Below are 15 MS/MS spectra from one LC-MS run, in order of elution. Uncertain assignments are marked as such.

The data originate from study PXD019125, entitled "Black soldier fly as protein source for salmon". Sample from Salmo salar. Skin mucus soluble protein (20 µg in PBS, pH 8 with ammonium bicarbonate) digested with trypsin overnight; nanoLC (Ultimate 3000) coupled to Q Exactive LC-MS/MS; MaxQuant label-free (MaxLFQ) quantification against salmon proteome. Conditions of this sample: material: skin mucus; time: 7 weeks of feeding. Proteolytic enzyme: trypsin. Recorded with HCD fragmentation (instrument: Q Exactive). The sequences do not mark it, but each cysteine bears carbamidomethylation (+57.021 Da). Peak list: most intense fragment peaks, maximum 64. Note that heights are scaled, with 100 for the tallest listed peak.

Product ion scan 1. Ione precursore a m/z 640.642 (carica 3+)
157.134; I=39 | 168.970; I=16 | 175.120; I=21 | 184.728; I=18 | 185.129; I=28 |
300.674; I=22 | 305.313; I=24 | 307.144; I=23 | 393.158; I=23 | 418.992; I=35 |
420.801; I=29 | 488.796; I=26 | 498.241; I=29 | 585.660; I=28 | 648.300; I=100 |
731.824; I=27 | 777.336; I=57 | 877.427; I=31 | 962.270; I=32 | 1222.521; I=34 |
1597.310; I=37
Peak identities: y1 = 175.120; y6 = 648.300; y7 = 777.336; y11 = 1222.521; b2 = 185.129; a2 = 157.134
Candidate sequences: {"LASAVQKDCAVEGEGETR": "probable"}
Bond coverage: 5 of 17; Protein's organism: Salmo salar

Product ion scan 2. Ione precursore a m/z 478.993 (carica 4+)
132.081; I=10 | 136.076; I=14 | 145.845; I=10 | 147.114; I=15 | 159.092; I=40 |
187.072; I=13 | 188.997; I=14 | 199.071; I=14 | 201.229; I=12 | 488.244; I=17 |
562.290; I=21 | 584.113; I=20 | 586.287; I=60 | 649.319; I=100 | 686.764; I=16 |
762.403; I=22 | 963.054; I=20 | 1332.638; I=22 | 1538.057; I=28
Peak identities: y1 = 147.114; y5 = 562.290; y6 = 649.319; y7 = 762.403; b6 = 586.287; int(GE) = 187.072; W immonium = 159.092
Candidate sequences: {"KGEVGDWKNHLSEAQSK": "probable"}
Bond coverage: 5 of 16; Protein's organism: Salmo salar

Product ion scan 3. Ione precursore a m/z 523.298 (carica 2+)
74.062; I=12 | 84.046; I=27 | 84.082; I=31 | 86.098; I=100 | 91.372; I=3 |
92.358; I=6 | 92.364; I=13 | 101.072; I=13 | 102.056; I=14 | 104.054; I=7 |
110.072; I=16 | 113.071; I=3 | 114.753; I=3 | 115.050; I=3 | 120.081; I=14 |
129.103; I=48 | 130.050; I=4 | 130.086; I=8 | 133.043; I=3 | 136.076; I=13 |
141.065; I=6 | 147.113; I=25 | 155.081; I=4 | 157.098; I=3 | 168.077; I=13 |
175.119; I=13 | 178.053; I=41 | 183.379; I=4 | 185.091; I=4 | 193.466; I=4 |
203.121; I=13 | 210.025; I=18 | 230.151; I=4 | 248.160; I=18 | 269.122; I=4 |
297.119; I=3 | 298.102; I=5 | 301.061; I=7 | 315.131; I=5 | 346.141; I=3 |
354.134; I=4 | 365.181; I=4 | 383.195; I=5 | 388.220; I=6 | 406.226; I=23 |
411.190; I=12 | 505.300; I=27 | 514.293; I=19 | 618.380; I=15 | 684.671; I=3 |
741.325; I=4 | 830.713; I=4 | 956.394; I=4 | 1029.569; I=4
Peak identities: y1 = 147.113; y2 = 248.160; y4 = 406.226; y5 = 505.300; y6 = 618.380; b3 = 315.131; y1-H2O = 129.103; y1-NH3 = 130.086; y2-H2O = 230.151; y4-H2O = 388.220; b2-H2O = 168.077; b3-H2O = 297.119; b3-NH3 = 298.102; b4-NH3 = 411.190; a1 = 101.072; precursor-H2O++ = 514.293; int(VG) = 157.098; E-H2O immonium = 84.046; K-NH3 immonium = 84.082; L/I immonium = 86.098; E immonium = 102.056
Candidate sequences: {"QGELLVGTTK": "secure"}
Bond coverage: 6 of 9

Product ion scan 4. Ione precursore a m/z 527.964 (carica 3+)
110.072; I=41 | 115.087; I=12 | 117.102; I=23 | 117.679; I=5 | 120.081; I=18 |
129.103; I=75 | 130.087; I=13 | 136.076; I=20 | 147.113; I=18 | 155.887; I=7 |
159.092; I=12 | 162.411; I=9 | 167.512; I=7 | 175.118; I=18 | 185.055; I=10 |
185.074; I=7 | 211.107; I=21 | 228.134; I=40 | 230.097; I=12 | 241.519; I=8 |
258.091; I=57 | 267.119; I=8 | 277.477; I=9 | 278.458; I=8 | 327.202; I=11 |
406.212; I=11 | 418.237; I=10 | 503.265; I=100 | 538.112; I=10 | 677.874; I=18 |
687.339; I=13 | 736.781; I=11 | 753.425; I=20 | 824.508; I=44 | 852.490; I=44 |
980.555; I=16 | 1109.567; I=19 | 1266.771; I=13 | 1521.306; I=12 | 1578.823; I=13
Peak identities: y1 = 147.113; y3 = 406.212; y4 = 503.265; y12++ = 677.874; b2 = 228.134; b3 = 327.202; b9 = 980.555; y1-H2O = 129.103; y1-NH3 = 130.087; b2-NH3 = 211.107
Candidate sequences: {"VQVLERSPAVPCVK": "probable"}
Bond coverage: 6 of 13

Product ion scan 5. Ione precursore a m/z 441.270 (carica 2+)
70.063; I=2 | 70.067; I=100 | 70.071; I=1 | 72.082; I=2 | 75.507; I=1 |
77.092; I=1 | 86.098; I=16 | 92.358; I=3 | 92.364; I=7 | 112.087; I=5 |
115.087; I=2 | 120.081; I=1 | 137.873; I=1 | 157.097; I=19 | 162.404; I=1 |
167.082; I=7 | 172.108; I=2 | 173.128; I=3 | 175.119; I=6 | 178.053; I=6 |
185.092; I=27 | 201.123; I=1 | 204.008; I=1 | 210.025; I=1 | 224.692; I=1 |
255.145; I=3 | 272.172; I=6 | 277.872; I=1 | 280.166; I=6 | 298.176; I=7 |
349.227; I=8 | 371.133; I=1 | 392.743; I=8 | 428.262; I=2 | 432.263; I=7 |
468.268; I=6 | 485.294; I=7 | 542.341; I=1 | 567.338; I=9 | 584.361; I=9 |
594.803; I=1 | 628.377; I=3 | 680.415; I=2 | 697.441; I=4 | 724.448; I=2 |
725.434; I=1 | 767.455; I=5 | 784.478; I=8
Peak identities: y1 = 175.119; y4 = 485.294; y5 = 584.361; b2 = 201.123; b3 = 298.176; y4-NH3 = 468.268; y5-NH3 = 567.338; b3-H2O = 280.166; a2 = 173.128; precursor-H2O++ = 432.263; P immonium = 70.067; V immonium = 72.082; R-NH3 immonium = 112.087
Candidate sequences: {"TVPVPRGR": "uncertain"}

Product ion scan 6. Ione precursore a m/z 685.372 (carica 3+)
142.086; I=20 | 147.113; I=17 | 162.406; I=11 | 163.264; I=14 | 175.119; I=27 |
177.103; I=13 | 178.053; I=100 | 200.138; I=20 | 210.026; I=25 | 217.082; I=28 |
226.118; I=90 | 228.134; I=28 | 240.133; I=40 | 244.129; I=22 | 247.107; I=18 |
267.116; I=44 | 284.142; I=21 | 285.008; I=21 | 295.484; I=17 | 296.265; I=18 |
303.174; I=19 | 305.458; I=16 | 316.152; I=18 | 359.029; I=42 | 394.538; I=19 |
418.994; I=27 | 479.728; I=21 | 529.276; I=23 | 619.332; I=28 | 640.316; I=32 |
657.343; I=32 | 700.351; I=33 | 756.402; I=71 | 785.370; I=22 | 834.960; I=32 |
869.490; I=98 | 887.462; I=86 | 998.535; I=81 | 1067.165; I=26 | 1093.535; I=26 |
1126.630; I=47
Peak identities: -
Candidate sequences: no reliable match

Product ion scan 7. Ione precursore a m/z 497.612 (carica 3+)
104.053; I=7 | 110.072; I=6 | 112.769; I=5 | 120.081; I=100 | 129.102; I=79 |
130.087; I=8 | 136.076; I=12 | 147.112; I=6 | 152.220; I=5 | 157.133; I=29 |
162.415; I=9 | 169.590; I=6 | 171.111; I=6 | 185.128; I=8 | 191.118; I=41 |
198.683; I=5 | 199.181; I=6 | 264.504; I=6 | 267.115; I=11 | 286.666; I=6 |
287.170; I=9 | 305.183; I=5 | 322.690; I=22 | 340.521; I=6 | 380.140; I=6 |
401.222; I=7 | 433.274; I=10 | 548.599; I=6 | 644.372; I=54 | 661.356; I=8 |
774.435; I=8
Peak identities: y1 = 147.112; y4 = 433.274; y6 = 644.372; y6++ = 322.690; b2 = 185.128; y1-H2O = 129.102; y1-NH3 = 130.087; a2 = 157.133; int(TGK) = 287.170; F immonium = 120.081
Candidate sequences: {"LALDTSFVPNTGKK": "favoured"}

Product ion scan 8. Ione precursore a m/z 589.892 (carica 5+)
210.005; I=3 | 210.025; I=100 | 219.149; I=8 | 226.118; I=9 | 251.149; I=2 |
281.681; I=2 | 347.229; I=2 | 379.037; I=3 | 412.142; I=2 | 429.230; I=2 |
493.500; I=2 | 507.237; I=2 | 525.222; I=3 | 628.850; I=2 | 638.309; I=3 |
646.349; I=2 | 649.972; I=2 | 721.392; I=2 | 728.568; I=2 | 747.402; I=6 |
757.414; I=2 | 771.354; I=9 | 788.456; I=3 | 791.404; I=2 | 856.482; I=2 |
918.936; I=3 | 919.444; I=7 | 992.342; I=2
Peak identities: y3 = 347.229; y15++ = 918.936; b6 = 771.354; a2 = 219.149
Candidate sequences: {"FVIHCNIPQWGSEKCEDQLEKTVK": "uncertain"}

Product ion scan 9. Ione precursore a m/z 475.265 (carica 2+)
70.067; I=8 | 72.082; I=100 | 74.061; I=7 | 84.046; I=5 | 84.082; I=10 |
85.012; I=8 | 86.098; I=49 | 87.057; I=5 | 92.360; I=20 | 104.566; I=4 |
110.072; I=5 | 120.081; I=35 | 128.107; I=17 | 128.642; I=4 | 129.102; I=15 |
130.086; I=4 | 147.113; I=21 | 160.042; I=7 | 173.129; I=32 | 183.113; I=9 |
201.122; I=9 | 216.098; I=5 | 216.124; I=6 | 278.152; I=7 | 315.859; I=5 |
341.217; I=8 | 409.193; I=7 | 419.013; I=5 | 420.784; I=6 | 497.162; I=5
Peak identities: y1 = 147.113; y2 = 278.152; y3 = 409.193; b2 = 201.122; y1-H2O = 129.102; y1-NH3 = 130.086; b2-H2O = 183.113; a2 = 173.129; int(TN) = 216.098; int(NLL) = 341.217; V immonium = 72.082; T immonium = 74.061; K-NH3 immonium = 84.082; L/I immonium = 86.098; N immonium = 87.057
Candidate sequences: {"VTNLLMMK": "favoured"}

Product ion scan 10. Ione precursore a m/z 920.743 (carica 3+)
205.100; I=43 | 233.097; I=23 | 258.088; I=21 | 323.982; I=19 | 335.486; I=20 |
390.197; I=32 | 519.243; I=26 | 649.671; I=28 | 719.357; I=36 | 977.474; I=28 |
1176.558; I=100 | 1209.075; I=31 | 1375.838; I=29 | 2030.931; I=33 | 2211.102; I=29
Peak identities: y3 = 390.197; y4 = 519.243; y6 = 719.357; y10 = 1176.558; b2 = 233.097; a2 = 205.100
Candidate sequences: {"TMSSCPDVKTSFENPCSLSIENEK": "uncertain"}

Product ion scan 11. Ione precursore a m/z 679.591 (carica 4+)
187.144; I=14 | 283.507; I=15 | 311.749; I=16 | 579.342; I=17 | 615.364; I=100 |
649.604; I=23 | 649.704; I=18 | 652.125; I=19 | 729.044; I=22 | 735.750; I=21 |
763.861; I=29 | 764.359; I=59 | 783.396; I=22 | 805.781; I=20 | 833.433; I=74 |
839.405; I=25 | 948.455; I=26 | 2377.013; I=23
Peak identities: y5 = 615.364; y7 = 833.433; y8 = 948.455; b14++ = 763.861
Candidate sequences: {"SLDSEHAEVTRVSDLKDMSPMVLR": "uncertain"}

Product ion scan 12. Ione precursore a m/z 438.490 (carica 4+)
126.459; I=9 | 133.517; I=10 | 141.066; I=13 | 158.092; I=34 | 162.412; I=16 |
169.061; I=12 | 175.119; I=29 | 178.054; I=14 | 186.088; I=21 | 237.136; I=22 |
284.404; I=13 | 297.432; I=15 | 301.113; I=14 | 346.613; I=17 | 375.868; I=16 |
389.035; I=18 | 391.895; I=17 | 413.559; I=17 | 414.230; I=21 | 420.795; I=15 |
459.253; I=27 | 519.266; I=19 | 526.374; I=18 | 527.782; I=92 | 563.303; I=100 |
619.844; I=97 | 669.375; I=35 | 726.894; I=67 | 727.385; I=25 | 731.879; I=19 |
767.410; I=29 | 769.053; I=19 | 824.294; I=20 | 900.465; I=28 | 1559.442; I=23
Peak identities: -
Candidate sequences: unknown

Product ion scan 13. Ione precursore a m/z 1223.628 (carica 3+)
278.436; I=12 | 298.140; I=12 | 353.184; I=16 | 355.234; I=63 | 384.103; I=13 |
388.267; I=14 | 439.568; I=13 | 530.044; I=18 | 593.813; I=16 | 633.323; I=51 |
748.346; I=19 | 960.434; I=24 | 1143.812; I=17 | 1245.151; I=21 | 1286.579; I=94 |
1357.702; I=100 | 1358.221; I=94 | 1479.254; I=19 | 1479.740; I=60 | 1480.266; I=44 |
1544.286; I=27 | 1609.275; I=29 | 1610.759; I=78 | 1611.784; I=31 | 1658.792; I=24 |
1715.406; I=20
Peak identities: y5 = 633.323; y6 = 748.346; y8 = 960.434; y12 = 1286.579; y15 = 1610.759; y26++ = 1357.702; y29++ = 1479.254; b3 = 355.234; int(PEA) = 298.140
Candidate sequences: {"LQIVEEGGEPEAIINALGPKPNIPAGTPDDETVER": "uncertain"}

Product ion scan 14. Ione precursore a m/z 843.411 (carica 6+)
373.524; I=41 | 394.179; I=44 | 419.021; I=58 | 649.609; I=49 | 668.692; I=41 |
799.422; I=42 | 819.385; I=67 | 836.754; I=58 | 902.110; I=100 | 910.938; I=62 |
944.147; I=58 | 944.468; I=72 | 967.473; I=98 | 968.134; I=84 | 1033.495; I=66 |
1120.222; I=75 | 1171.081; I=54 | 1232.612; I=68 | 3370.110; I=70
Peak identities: -
Candidate sequences: unknown

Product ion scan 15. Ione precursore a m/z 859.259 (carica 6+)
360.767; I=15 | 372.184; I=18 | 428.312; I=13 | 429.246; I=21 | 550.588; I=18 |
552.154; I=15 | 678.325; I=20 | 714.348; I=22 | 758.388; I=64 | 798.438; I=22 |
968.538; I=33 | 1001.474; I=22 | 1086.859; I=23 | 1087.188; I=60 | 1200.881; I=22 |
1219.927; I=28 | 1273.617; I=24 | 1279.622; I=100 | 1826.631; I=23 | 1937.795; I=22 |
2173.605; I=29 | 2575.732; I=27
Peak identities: -
Candidate sequences: unidentified